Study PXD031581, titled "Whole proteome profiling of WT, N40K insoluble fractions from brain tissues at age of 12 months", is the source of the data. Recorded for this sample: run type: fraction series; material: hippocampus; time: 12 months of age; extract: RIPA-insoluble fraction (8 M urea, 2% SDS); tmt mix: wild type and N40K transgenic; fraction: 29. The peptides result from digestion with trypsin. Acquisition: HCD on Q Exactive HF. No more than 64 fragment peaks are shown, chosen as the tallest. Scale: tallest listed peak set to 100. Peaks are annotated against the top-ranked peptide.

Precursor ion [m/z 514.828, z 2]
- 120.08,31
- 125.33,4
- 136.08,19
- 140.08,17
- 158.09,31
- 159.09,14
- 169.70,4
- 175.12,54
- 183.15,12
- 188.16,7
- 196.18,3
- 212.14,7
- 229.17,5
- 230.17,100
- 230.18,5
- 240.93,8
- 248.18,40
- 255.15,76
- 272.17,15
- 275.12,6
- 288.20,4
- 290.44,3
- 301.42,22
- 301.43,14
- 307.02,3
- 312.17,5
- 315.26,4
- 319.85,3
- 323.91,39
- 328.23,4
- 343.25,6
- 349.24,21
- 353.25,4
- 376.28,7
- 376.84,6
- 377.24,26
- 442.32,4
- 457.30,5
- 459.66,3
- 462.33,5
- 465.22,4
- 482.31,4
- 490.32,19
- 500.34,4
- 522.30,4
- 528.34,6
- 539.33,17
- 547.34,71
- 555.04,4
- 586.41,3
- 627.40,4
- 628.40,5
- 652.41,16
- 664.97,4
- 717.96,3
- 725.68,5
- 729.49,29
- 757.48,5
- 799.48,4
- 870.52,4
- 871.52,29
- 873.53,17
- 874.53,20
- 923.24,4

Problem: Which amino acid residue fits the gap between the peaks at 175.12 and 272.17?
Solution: Observed difference: 97.05. Matching residue: proline (P). Residue mass: 97.05.

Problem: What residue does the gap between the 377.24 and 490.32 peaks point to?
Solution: Taking the difference yields 113.08, in agreement with leucine or isoleucine (L/I), residue mass 113.08.

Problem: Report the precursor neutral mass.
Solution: The neutral mass is 1027.641 Da, from (m/z − 1.00728) × 2.

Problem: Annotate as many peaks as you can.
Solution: 120.08: immonium F, 158.09: y1-NH3, 175.12: y1, 230.17: tag ion, 255.15: y2-NH3, 272.17: y2, 349.24: a1, 377.24: b1, 462.33: a2, 482.31: y4, 490.32: b2, 522.30: y5-NH3, 539.33: y5, 547.34: b3, 652.41: y6, 729.49: a5, 757.48: b5

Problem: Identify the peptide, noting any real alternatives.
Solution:
  [TMT6plex]-FIGPLPR - 98%

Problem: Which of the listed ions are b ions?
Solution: b1, b2, b3 and b5.

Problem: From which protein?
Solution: Ubiquitin carboxyl-terminal hydrolase 47 (Usp47, Q8BY87), residues 153 to 159.